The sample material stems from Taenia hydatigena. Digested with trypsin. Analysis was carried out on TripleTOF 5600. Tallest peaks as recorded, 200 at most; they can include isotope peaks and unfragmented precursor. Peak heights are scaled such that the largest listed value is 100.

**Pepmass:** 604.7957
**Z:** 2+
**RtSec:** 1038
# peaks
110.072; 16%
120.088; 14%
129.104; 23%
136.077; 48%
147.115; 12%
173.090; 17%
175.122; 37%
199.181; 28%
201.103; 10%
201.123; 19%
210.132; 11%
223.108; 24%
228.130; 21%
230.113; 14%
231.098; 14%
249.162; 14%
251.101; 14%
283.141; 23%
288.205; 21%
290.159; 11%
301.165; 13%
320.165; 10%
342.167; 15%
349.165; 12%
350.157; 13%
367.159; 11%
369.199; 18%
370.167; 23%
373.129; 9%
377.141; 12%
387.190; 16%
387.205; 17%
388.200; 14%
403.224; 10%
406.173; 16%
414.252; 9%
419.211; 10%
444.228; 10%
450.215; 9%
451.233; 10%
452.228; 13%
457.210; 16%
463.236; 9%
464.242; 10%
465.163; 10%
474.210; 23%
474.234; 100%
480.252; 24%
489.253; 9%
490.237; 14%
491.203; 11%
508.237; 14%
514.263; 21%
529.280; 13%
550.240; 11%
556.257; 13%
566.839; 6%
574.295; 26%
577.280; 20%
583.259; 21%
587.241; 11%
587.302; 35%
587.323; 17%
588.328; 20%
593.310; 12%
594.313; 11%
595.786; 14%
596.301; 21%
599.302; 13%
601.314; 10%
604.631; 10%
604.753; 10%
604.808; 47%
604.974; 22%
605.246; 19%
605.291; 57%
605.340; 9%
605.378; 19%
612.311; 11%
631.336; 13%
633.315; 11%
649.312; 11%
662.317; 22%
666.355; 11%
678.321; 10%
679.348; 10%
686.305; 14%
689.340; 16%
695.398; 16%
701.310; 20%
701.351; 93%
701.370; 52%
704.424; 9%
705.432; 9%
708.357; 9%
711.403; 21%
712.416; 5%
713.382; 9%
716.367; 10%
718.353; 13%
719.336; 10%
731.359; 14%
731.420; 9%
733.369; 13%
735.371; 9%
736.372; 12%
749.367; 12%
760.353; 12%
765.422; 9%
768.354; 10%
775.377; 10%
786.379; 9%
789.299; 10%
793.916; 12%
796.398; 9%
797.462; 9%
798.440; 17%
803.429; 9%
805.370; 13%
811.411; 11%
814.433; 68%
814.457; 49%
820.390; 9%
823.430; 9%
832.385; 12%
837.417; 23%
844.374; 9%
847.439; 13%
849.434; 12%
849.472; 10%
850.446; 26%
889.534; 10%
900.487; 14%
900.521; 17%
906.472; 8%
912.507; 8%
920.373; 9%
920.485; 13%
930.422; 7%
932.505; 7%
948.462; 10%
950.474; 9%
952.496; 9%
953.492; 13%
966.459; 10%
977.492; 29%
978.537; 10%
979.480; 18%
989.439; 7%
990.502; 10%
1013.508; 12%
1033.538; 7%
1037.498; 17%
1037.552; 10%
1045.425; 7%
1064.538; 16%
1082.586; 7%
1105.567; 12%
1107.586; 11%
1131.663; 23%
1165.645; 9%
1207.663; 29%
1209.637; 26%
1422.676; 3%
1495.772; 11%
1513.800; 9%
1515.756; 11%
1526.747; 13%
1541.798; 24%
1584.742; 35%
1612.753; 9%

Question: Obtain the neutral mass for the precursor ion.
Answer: Evaluating 2 × (m/z − 1.00728) gives 1207.577 Da.

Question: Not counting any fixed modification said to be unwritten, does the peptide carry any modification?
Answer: Negative.

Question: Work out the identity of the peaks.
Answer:
  175.12 y1
  387.21 y3
  474.23 y4
  587.32 y5
  701.35 y6
  814.43 y7
  977.49 y8
  489.25 y8^2
  1064.54 y9
  508.24 b5
  735.37 b7
  370.17 y3-NH3
  457.21 y4-NH3
  480.25 y8-H2O^2
  377.14 b4-H2O
  490.24 b5-H2O
  718.35 b7-NH3
  805.37 b8-NH3
  595.79 p-H2O^2
  136.08 immonium Y

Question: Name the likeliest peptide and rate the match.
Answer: GSSYLNLSPDR, 99%

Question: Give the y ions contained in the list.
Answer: y1, y3, y4, y5, y6, y7, y8 and y9.

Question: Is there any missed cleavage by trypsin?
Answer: No missed cleavages.

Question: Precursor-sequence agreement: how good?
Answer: The theoretical m/z is 604.7989, which gives an error of -5.3 ppm.